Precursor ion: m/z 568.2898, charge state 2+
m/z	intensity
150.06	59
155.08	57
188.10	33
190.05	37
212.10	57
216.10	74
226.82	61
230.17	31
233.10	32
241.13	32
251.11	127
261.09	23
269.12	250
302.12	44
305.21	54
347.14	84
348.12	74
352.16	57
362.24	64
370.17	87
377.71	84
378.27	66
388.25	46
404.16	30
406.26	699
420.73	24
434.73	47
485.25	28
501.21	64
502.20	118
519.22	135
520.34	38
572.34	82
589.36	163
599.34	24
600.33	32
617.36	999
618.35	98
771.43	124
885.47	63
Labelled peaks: 150.06 y1 | 155.08 internal PG | 188.10 internal NT-CO | 212.10 internal PN | 216.10 internal NT | 233.10 y2-H2O | 251.11 y2 | 269.12 internal NPG | 305.21 intact tag | 347.14 y3-H2O | 348.12 y3-NH3 | 370.17 internal PGNT | 378.27 a1 | 404.16 y4-H2O | 406.26 b1 | 501.21 y5-H2O | 502.20 y5-NH3 | 519.22 y5 | 589.36 a3 | 599.34 b3-H2O | 600.33 b3-NH3 | 617.36 b3 | 771.43 b5 | 885.47 b6
Top candidate: [TMTpro]-TPNPGNTM 99%
Modifications: a TMTpro tag on the N-terminus | Chemical formula: C41[13C]7H79N11[15N]2O16S | Bonds covered: 5 of 7 | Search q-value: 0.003 | Measured neutral mass: 1134.565 Da | Specificity: one end was not made by the enzyme

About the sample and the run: Proteins were proteolysed with trypsin. The data come from Orbitrap Fusion Lumos.